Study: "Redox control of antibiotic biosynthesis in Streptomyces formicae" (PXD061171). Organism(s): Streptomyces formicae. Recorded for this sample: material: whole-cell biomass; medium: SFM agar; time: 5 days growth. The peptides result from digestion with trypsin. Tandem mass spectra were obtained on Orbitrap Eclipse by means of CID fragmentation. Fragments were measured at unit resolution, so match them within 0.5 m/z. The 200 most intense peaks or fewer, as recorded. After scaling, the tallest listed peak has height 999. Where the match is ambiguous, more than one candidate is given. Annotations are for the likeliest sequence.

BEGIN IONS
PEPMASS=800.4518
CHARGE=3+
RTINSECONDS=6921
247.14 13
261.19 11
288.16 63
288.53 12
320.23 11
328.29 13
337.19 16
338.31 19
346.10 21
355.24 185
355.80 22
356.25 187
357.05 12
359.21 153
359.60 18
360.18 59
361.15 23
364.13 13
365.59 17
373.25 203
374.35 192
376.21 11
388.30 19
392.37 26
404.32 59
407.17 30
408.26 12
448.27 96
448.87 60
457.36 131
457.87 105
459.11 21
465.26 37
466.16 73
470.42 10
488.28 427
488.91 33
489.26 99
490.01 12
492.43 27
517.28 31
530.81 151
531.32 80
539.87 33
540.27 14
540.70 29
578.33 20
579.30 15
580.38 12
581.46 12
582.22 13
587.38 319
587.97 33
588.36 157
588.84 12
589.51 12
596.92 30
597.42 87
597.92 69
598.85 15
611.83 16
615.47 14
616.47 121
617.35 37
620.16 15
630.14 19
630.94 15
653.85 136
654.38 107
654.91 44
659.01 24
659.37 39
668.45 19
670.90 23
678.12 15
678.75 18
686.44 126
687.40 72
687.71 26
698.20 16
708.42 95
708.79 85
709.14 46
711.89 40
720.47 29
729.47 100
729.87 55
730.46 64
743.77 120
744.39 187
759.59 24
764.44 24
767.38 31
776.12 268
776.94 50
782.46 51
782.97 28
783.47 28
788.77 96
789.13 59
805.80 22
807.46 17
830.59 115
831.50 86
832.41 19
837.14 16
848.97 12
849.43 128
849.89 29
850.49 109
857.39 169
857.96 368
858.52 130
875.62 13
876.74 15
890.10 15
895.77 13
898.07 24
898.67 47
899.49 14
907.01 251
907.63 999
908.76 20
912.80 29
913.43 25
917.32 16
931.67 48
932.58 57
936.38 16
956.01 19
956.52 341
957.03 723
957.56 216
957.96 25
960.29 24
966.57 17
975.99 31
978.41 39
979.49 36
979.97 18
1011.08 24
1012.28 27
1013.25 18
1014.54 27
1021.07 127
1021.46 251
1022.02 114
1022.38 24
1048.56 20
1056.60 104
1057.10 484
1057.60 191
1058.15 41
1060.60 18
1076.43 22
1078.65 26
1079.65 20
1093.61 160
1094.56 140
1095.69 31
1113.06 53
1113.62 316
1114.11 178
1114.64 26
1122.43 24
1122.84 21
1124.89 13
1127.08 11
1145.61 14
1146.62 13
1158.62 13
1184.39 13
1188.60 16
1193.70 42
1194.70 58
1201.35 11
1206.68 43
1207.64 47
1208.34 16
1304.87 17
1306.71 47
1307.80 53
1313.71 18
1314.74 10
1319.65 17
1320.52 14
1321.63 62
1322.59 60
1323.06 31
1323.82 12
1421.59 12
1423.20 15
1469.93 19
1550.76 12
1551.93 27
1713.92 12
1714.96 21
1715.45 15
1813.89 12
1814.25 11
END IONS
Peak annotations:
288.16 → y2
359.21 → y3
488.28 → y4
587.38 → y5
686.44 → y6
849.43 → y7
978.41 → y8
1093.61 → y9
1206.68 → y10
1321.63 → y11
404.32 → b1
517.28 → b2
616.47 → b3
729.47 → b4
830.59 → b5
931.67 → b6
1078.65 → b7
1193.70 → b8
597.42 → b8++
1306.71 → b9
653.85 → b9++
776.12 → b11++
857.96 → b12++
907.01 → b13++
957.03 → b14++
1021.46 → b15++
1056.60 → b16++
1113.62 → b17++
617.35 → b3 13C
687.40 → y6 13C
1079.65 → b7 13C
1094.56 → y9 13C
1322.59 → y11 13C
Putative peptide: (+304.21)-VLVLTTFDLDEYVVEALR (confident)
Modified residues: a TMTpro tag on the N-terminus; Molecular formula: C105[13C]7H180N22[15N]2O33; Monoisotopic mass: 2398.3320 Da; Precursor error: +0.6 ppm; Cleavages seen: 17 of 17; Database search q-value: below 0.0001; Order not fixed by the main ion series: none